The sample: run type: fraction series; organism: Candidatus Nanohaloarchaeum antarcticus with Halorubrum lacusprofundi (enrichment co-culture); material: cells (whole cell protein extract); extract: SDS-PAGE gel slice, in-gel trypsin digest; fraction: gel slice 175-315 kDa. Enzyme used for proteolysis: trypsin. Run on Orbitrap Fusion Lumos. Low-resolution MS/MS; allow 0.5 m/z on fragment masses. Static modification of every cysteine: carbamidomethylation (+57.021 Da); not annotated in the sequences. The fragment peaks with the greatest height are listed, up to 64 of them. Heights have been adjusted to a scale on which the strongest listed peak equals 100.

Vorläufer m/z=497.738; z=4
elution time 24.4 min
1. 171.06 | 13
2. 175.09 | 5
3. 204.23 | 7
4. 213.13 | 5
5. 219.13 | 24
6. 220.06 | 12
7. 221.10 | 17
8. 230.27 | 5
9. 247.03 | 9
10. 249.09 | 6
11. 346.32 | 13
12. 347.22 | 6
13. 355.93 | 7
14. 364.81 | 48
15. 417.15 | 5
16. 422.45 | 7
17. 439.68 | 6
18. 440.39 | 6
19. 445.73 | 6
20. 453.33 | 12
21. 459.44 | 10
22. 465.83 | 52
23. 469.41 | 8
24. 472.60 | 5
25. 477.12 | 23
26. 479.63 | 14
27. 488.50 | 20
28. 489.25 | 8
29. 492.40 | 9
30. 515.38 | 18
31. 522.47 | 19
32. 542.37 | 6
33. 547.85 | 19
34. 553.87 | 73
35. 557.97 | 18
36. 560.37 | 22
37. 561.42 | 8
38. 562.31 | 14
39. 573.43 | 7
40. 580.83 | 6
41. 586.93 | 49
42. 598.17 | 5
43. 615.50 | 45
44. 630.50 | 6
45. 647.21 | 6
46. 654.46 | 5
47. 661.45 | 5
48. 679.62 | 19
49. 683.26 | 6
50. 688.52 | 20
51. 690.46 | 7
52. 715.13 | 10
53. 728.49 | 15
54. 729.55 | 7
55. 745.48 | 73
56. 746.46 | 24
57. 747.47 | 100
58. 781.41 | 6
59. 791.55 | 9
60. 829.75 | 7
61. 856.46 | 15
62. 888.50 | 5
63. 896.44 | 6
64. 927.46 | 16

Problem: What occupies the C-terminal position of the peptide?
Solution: Residue: arginine (R).

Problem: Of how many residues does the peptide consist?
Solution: Peptide length = 18 residues.

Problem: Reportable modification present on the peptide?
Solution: No, none.

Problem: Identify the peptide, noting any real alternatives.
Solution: ETVDDAKDAISDGPDRQR
Assignment confidence: 99%

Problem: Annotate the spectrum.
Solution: y1+ (175.09); b2-H2O+ (213.13); y3++ (230.27); y6++ (364.81); y12+++ (453.33); y3+ (459.44); y8++ (465.83); y13+++ (477.12); y14+++ (515.38); y9++ (522.47); y15+++ (553.87); y10++ (557.97); b5+ (560.37); b5+ M+1 (561.42); b11++ (573.43); y16+++ (586.93); y11++ (615.50); y12++ (679.62); y13++ (715.13); y6+ (728.49); y6+ M+1 (729.55); b8-H2O+ (856.46); b9-H2O+ (927.46)